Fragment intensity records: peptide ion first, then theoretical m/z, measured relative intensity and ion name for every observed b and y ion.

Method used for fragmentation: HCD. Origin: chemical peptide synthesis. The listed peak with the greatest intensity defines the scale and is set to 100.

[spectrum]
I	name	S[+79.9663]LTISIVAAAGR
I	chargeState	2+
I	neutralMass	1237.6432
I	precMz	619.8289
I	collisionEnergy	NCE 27
mz=175.119, ab=1.0, ion=y1+;
mz=232.140, ab=4.0, ion=y2+;
mz=281.090, ab=9.0, ion=b2+;
mz=303.178, ab=6.0, ion=y3+;
mz=374.215, ab=9.0, ion=y4+;
mz=382.137, ab=18.0, ion=b3+;
mz=445.252, ab=20.0, ion=y5+;
mz=495.221, ab=2.0, ion=b4+;
mz=544.320, ab=31.0, ion=y6+;
mz=582.253, ab=2.0, ion=b5+;
mz=657.404, ab=20.0, ion=y7+;
mz=744.436, ab=100.0, ion=y8+;
mz=857.520, ab=33.0, ion=y9+;
mz=958.568, ab=12.0, ion=y10+

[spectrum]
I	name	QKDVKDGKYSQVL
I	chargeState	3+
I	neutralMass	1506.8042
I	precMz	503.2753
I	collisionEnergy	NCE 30
mz=132.102, ab=100.0, ion=y1+;
mz=231.170, ab=28.9, ion=y2+;
mz=257.161, ab=3.6, ion=b2+;
mz=372.188, ab=26.5, ion=b3+;
mz=446.261, ab=10.8, ion=y4+;
mz=450.251, ab=20.5, ion=b8++;
mz=455.237, ab=4.8, ion=y8++;
mz=519.285, ab=4.8, ion=y9++;
mz=568.819, ab=12.0, ion=y10++;
mz=575.299, ab=16.9, ion=b10++;
mz=626.333, ab=3.6, ion=y11++;
mz=639.328, ab=22.9, ion=b11++;
mz=688.862, ab=14.5, ion=b12++;
mz=690.380, ab=4.8, ion=y12++;
mz=794.441, ab=4.8, ion=y7+;
mz=909.468, ab=13.3, ion=y8+;
mz=1062.558, ab=2.4, ion=b9+

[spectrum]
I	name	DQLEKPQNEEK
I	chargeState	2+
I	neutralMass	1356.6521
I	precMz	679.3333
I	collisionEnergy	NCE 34
mz=147.113, ab=13.0, ion=y1+;
mz=244.093, ab=100.0, ion=b2+;
mz=276.155, ab=13.0, ion=y2+;
mz=357.177, ab=26.0, ion=b3+;
mz=405.198, ab=2.0, ion=y3+;
mz=436.727, ab=5.0, ion=y7++;
mz=486.219, ab=10.0, ion=b4+;
mz=501.249, ab=1.0, ion=y8++;
mz=519.241, ab=12.0, ion=y4+;
mz=557.791, ab=13.0, ion=y9++;
mz=614.314, ab=1.0, ion=b5+;
mz=621.820, ab=10.0, ion=y10++;
mz=647.299, ab=3.0, ion=y5+;
mz=744.352, ab=92.0, ion=y6+;
mz=839.426, ab=4.0, ion=b7+;
mz=872.447, ab=30.0, ion=y7+;
mz=953.469, ab=2.0, ion=b8+;
mz=1001.490, ab=24.0, ion=y8+;
mz=1082.511, ab=4.0, ion=b9+;
mz=1114.574, ab=17.0, ion=y9+;
mz=1211.554, ab=2.0, ion=b10+

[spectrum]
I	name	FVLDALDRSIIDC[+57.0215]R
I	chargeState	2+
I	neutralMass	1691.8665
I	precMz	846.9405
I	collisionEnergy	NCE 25
mz=335.150, ab=100.0, ion=y2+;
mz=460.243, ab=14.3, ion=y7++;
mz=609.817, ab=42.8, ion=y10++;
mz=1358.731, ab=71.4, ion=b12+

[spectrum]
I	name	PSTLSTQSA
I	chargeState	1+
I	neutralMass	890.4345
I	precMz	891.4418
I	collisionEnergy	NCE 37
mz=185.092, ab=43.4, ion=b2+;
mz=286.140, ab=100.0, ion=b3+;
mz=399.224, ab=28.3, ion=b4+;
mz=486.256, ab=13.2, ion=b5+

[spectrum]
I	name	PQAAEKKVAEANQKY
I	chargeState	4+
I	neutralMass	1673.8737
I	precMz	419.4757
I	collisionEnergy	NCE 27
mz=182.081, ab=100.0, ion=y1+;
mz=219.621, ab=3.0, ion=y3++;
mz=226.119, ab=79.0, ion=b2+;
mz=276.642, ab=9.0, ion=y4++;
mz=297.156, ab=42.0, ion=b3+;
mz=308.515, ab=8.0, ion=b9+++;
mz=310.176, ab=51.0, ion=y2+;
mz=312.161, ab=7.0, ion=y5++;
mz=313.169, ab=2.0, ion=b6++;
mz=351.529, ab=23.0, ion=b10+++;
mz=368.193, ab=36.0, ion=b4+;
mz=375.208, ab=38.0, ion=b11+++;
mz=377.216, ab=15.0, ion=b7++;
mz=413.223, ab=23.0, ion=b12+++;
mz=426.751, ab=24.0, ion=b8++;
mz=438.235, ab=34.0, ion=y3+;
mz=455.909, ab=3.0, ion=b13+++;
mz=460.249, ab=13.0, ion=y12+++;
mz=462.269, ab=30.0, ion=b9++;
mz=483.928, ab=6.0, ion=y13+++;
mz=497.235, ab=20.0, ion=b5+;
mz=498.607, ab=55.0, ion=b14+++;
mz=525.783, ab=4.0, ion=y9++;
mz=526.614, ab=3.0, ion=y14+++;
mz=526.790, ab=43.0, ion=b10++;
mz=552.278, ab=54.0, ion=y4+;
mz=562.309, ab=43.0, ion=b11++;
mz=589.830, ab=2.0, ion=y10++;
mz=619.330, ab=14.0, ion=b12++;
mz=623.315, ab=21.0, ion=y5+;
mz=625.330, ab=7.0, ion=b6+;
mz=683.360, ab=5.0, ion=b13++;
mz=752.357, ab=2.0, ion=y6+;
mz=753.425, ab=2.0, ion=b7+;
mz=852.494, ab=3.0, ion=b8+